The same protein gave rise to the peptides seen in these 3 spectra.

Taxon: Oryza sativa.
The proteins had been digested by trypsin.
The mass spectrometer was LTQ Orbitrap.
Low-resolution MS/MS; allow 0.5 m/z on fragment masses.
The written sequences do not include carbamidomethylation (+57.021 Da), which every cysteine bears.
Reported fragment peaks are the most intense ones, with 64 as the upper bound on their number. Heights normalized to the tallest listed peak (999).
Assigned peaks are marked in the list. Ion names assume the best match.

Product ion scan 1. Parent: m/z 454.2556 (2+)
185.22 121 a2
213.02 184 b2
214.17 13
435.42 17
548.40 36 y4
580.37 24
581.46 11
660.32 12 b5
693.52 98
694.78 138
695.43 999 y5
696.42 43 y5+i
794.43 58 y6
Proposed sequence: IVFNWTK
Probability: 0.99

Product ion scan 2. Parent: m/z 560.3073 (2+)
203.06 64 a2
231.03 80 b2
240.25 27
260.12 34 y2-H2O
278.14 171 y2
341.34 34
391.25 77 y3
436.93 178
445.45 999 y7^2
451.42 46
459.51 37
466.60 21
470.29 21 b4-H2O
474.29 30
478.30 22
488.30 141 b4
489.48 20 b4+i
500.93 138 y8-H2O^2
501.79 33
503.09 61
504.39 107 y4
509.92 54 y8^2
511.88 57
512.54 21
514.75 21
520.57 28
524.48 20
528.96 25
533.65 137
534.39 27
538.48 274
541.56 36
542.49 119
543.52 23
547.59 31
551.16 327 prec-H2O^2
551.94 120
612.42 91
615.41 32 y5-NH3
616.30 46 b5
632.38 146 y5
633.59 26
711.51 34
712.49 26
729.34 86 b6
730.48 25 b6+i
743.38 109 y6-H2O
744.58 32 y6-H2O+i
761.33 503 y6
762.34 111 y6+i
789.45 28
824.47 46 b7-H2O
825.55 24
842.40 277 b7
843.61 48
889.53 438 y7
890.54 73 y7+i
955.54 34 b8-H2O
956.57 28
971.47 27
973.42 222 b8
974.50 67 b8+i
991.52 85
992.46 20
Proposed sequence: TEKEQLIMK
Probability: 0.99

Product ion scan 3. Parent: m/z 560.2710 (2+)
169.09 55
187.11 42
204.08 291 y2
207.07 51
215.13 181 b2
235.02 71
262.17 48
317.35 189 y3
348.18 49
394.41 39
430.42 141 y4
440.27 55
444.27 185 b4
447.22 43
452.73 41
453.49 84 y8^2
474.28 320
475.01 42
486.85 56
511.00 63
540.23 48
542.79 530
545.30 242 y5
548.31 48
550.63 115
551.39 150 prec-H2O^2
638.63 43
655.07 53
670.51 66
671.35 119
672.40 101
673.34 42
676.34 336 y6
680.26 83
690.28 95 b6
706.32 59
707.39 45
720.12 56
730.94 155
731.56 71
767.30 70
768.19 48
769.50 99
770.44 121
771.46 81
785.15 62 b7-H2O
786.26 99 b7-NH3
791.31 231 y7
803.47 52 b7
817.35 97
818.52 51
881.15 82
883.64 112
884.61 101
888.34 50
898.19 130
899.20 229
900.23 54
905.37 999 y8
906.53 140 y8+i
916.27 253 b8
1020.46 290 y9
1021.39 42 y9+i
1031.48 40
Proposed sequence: VDNDMDLLGK
Probability: 0.99

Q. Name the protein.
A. EF-hand domain-containing protein (OsJ_21706, B9FTS9).

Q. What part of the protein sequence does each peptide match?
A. IVFNWTK (503-509), TEKEQLIMK (697-705), VDNDMDLLGK (745-754).

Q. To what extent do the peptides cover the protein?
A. The covered part amounts to 26 of 1407 residues (2%).